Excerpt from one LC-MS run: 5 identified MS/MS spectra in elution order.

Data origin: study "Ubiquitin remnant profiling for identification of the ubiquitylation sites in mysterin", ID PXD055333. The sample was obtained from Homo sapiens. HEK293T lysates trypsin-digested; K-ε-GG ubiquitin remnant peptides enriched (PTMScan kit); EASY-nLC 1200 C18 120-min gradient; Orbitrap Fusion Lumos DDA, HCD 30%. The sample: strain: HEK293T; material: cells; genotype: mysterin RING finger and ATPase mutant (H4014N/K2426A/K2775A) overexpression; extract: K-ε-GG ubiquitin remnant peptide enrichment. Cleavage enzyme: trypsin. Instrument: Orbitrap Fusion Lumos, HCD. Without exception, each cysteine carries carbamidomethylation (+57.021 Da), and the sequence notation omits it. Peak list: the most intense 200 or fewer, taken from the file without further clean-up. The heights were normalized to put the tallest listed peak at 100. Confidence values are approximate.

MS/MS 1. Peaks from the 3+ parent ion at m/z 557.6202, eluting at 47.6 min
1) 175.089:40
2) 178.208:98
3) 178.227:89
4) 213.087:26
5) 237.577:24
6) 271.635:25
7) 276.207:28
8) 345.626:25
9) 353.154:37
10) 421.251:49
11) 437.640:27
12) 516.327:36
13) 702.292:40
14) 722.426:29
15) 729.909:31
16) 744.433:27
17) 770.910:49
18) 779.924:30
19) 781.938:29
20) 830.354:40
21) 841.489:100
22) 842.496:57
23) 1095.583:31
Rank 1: MASGHAFQPDLVK(gg)R - fairly confident
Calculated mass: 1669.8359 Da
Bond coverage: 4 of 13
Labelled peaks: 516.327 = y3; 744.433 = y5; 841.489 = y6; 421.251 = y6 2+; 702.292 = b7; 830.354 = b8; 175.089 = a2; 353.154 = internal ASGH; 842.496 = y6 13C

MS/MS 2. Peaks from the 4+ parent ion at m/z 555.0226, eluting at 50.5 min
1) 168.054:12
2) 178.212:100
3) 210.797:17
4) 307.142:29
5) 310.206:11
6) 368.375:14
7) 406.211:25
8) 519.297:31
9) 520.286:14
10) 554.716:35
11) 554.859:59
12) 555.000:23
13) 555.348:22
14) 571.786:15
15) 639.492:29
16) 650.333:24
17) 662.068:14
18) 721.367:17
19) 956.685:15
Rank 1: AVK(gg)SSEHINEGETAMLVCK - fairly confident
Calculated mass: 2216.0566 Da
Bond coverage: 5 of 18
Labelled peaks: 307.142 = y2; 406.211 = y3; 519.297 = y4; 650.333 = y5; 721.367 = y6

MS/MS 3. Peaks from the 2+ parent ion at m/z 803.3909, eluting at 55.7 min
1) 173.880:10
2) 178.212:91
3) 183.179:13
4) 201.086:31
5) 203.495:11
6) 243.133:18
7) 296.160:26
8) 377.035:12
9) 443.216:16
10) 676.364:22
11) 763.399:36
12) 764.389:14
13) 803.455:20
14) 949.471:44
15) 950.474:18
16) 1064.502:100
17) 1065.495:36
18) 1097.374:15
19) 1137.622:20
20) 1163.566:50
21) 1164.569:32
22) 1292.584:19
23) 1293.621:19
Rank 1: EALEVDWSSEK(gg)AK - fairly confident / EALEVDWSSEKAK(gg) - doubtful
Calculated mass: 1604.7682 Da
Bond coverage: 6 of 12
Labelled peaks (best match): 676.364 = y5; 763.399 = y6; 949.471 = y7; 1064.502 = y8; 1163.566 = y9; 201.086 = b2; 443.216 = b4; 296.160 = b3-H2O; 243.133 = internal LE; 950.474 = y7 13C; 1164.569 = y9 13C

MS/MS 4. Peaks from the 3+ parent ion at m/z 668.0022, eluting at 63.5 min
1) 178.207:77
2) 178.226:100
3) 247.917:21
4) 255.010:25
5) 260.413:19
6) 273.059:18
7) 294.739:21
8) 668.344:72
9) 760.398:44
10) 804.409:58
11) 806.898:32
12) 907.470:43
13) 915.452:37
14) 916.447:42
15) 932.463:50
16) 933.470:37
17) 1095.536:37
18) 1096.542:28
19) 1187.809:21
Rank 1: K(gg)FLQEFYQDDELGKK - fairly confident
Calculated mass: 2000.9844 Da
Bond coverage: 5 of 14
Labelled peaks: 804.409 = y7; 932.463 = y8; 1095.536 = y9; 806.898 = y13 2+; 760.398 = b5; 907.470 = b6; 915.452 = y8-NH3; 916.447 = y8-NH3 13C; 933.470 = y8 13C; 1096.542 = y9 13C

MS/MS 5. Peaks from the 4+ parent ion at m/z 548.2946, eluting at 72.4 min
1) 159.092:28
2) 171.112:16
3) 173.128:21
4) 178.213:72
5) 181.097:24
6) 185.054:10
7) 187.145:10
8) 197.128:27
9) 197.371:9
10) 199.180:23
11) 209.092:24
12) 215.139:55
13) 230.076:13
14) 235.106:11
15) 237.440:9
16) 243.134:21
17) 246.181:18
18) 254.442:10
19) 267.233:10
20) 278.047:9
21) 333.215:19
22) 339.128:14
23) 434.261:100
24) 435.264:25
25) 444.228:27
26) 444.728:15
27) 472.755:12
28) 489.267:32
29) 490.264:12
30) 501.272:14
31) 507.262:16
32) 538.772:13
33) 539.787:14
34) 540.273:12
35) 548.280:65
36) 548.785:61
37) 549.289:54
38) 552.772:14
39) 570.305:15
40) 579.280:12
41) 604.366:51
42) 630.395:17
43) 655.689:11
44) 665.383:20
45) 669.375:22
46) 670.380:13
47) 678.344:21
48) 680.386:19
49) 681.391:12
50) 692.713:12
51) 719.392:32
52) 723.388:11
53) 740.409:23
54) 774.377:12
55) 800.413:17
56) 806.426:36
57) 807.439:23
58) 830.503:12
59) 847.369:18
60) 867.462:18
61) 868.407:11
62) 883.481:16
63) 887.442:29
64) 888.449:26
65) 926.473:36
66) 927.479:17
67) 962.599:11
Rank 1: EILWRPK(gg)EAFSDGITSVK - fairly confident
Calculated mass: 2189.1481 Da
Bond coverage: 7 of 17
Labelled peaks: 246.181 = y2; 333.215 = y3; 434.261 = y4; 604.366 = y6; 719.392 = y7; 806.426 = y8; 243.134 = b2; 680.386 = b5-H2O; 215.139 = a2; 774.377 = internal PK(gg)EAFS; 159.092 = imm W; 435.264 = y4 13C; 681.391 = b5-H2O 13C